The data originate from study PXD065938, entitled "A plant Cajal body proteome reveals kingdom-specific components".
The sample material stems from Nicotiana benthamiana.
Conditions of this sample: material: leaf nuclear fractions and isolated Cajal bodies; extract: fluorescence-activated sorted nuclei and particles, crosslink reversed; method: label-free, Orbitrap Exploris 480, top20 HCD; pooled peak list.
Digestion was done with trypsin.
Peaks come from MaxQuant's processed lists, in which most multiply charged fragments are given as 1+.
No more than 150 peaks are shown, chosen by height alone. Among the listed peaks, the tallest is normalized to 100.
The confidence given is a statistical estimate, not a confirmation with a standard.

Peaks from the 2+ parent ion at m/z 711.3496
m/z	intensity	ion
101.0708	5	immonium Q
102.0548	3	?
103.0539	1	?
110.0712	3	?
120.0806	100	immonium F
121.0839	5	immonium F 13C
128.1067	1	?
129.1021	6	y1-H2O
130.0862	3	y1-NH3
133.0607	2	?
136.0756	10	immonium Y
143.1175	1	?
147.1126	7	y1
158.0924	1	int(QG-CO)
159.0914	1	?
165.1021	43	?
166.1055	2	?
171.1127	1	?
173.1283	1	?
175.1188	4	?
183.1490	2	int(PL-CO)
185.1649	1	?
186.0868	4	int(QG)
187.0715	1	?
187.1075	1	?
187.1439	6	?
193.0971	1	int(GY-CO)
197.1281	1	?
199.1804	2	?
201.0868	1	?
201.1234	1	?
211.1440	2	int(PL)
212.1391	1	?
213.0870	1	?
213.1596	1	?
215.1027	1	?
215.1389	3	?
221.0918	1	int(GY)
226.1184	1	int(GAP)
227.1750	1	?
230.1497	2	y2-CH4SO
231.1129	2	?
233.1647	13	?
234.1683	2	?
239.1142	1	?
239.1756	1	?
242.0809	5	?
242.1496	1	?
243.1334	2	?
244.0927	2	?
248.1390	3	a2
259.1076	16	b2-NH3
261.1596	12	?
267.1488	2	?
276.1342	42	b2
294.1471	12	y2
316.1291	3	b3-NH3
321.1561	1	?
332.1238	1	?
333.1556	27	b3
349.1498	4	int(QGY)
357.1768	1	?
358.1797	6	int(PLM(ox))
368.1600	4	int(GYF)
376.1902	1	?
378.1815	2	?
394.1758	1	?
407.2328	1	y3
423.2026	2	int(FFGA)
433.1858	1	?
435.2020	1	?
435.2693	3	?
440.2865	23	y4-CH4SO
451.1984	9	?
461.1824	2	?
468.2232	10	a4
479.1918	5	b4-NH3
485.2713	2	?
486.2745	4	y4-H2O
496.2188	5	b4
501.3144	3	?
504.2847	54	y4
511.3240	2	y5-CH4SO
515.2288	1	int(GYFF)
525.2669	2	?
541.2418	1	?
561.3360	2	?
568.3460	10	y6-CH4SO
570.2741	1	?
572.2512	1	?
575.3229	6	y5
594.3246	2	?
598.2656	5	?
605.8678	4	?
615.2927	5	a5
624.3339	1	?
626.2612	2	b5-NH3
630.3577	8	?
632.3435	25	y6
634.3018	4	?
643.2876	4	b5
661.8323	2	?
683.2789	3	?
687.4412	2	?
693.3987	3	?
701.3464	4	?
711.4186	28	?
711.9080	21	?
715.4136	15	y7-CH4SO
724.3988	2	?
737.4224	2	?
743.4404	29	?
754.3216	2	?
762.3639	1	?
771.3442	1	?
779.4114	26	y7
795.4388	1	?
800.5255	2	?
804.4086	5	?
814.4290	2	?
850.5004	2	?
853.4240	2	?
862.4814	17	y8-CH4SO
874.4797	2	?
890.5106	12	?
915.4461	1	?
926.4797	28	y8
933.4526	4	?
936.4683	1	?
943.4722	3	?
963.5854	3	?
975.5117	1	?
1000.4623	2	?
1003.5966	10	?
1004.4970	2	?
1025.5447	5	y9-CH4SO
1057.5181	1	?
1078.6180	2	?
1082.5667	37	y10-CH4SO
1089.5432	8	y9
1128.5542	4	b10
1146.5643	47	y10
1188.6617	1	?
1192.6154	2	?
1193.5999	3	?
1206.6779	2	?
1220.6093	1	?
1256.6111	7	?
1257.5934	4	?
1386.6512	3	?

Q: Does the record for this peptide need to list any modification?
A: Yes. Modification(s): oxidation on M11.

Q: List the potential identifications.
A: FQGYFFGAPLM(ox)K
Conf.: secure, 99%

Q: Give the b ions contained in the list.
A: b2, b3, b4, b5 and b10.

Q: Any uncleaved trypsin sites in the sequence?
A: No site was missed.